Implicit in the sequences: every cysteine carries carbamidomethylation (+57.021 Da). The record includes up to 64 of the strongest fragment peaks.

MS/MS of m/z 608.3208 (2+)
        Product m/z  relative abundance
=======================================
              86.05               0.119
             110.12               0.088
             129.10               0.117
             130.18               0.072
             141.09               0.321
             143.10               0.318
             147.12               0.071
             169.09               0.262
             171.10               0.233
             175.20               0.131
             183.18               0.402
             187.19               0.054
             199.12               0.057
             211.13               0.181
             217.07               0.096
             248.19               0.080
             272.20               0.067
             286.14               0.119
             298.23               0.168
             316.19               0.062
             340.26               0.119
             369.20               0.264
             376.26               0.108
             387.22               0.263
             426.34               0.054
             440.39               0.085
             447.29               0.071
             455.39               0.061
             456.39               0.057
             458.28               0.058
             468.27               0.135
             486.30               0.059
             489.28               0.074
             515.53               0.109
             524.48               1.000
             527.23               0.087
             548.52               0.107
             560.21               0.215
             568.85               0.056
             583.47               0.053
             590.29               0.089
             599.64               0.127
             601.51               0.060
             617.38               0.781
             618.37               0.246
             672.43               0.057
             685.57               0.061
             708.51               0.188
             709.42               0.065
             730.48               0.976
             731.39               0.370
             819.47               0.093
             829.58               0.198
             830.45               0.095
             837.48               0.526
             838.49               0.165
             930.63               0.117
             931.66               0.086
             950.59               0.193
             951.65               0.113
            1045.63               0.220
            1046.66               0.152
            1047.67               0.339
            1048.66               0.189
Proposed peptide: AVDTVLGANAER
Match probability: 0.99
Other contenders: none close
Chemical formula: C50H86N16O19; Calculated monoisotopic mass: 1214.6255 Da; Precursor error: +1.3 ppm; Source protein: Thioredoxin (TGME49_293870, A0A125YIY3); Order not shown by the fragments: A1-V2, N9-E11
Fragment ions:
175.20: y_1
489.28: y_4
560.21: y_5
617.38: y_6
730.48: y_7
829.58: y_8
930.63: y_9
1045.63: y_10
171.10: b_2
286.14: b_3
387.22: b_4
486.30: b_5
369.20: b_4-H2O
468.27: b_5-H2O
143.10: a_2
458.28: a_5
599.64: precursor-H2O²⁺
86.05: immonium L/I
618.37: y_6+i
731.39: y_7+i
830.45: y_8+i
931.66: y_9+i
1046.66: y_10+i

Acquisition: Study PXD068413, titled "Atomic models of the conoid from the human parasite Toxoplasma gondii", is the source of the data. Sample source (organism): Toxoplasma gondii. The peptides result from digestion with trypsin. Which instrument? Orbitrap Eclipse. Expect fragment mass errors of up to 0.5 m/z.